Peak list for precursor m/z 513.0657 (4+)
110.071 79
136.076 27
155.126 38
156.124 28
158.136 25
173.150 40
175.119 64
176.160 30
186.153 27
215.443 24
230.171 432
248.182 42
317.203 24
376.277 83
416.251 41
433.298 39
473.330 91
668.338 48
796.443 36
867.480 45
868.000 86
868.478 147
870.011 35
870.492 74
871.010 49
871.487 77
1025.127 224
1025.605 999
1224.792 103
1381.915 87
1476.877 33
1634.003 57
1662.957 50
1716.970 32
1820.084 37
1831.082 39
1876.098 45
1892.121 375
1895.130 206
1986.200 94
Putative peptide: (tmt)-WHDK(tmt)QYK(tmt)K(tmt)
Conf.: 0.90
Protein match: Small ribosomal subunit protein uS12 (RPS23, P62266)
Peak annotations: 1025.61: b4, 230.17: tag ion, 1025.13: p++, 1381.92: y5, 376.28: y1, 110.07: imm H, 1634.00: y7, 668.34: b3, 416.25: b1, 136.08: imm Y

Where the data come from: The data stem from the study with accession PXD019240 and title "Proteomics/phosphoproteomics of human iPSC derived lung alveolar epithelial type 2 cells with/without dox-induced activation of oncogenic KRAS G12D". Organism: Homo sapiens. Cleaved with trypsin. Spectrometer: Q Exactive HF-X. The software merged each recognised isotope cluster into one peak at charge 1.